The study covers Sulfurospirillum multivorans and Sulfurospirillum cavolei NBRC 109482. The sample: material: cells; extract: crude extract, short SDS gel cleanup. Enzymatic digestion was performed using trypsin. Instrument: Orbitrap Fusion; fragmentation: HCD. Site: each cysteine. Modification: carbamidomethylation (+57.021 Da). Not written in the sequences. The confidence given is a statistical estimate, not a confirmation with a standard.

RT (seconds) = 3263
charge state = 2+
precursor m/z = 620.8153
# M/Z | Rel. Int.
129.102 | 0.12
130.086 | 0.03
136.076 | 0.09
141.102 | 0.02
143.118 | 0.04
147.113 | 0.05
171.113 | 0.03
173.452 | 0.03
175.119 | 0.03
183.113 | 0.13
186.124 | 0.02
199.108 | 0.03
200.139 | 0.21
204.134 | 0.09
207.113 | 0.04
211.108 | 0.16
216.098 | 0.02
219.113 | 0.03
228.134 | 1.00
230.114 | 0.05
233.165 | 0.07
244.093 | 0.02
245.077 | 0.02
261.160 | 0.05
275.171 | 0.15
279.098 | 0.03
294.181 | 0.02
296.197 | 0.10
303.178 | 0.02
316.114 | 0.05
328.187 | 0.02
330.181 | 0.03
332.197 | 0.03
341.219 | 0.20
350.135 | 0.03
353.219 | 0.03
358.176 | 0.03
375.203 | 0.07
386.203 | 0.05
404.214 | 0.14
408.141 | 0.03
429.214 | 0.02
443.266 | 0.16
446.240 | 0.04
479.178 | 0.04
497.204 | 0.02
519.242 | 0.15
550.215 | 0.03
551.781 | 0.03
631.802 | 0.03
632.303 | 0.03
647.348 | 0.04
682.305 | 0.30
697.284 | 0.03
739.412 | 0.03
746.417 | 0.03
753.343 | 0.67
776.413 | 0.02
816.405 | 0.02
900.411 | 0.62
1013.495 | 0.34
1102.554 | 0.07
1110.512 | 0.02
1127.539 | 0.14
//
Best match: INLFAYDEAGK
Conf.: 99%
Alternatives: nothing close
Monoisotopic mass: 1239.6136 Da
Precursor mass error: +2.0 ppm
Share of listed intensity explained: 80%
Bonds covered: 10 of 10
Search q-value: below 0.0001
Neutral mass: 1239.616 Da
Residues whose order the peaks leave open: none
Marked peaks: y1 (147.113) | y2 (204.134) | y3 (275.171) | y4 (404.214) | y5 (519.242) | y6 (682.305) | y7 (753.343) | y8 (900.411) | y9 (1013.495) | y10 (1127.539) | b2 (228.134) | b3 (341.219) | y1-H2O (129.102) | y1-NH3 (130.086) | y2-H2O (186.124) | y4-H2O (386.203) | y10-NH3 (1110.512) | b2-NH3 (211.108) | a2 (200.139) | int. FA (219.113) | int. LF-CO (233.165) | int. DE (245.077) | int. LF (261.160) | int. YD (279.098) | int. DEA (316.114) | int. LFA (332.197) | int. AYD (350.135) | int. NLF (375.203) | int. YDE (408.141) | int. NLFA (446.240) | int. AYDE (479.178) | int. FAYD (497.204) | Imm-Y (136.076)